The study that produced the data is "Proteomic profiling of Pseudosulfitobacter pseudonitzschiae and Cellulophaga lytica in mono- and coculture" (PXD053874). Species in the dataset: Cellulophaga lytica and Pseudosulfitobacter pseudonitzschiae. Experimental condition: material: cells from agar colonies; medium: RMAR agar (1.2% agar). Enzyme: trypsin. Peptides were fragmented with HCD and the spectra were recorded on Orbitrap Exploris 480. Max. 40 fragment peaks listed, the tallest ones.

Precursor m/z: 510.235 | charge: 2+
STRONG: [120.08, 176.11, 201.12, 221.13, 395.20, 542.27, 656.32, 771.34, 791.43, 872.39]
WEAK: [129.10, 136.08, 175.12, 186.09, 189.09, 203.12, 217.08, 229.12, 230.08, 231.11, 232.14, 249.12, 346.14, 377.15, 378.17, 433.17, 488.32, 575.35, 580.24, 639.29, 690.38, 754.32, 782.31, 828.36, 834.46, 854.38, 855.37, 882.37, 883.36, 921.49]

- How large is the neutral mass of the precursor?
  1018.455 Da, found by subtracting 1.00728 from the m/z and multiplying the difference by 2.

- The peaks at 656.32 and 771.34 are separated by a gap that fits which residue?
  The spacing of 115.02 matches aspartate (D), whose residue mass is 115.03.

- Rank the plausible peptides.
  FTDNFYGR, probability 99%

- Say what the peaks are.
  y1 (175.12), y2 (232.14), y3 (395.20), y4 (542.27), y5 (656.32), y6 (771.34), y7 (872.39), b2 (249.12), y3-NH3 (378.17), y5-NH3 (639.29), y6-NH3 (754.32), y7-H2O (854.38), b2-H2O (231.11), b3-H2O (346.14), a2 (221.13), DN internal (230.08), DNF internal (377.15), imm(F) (120.08), imm(Y) (136.08)
Looks chimeric with: DLTDSTVLR [z=2] - b2 (229.12), y4 (488.32), y5 (575.35), y6 (690.38), y7 (791.43)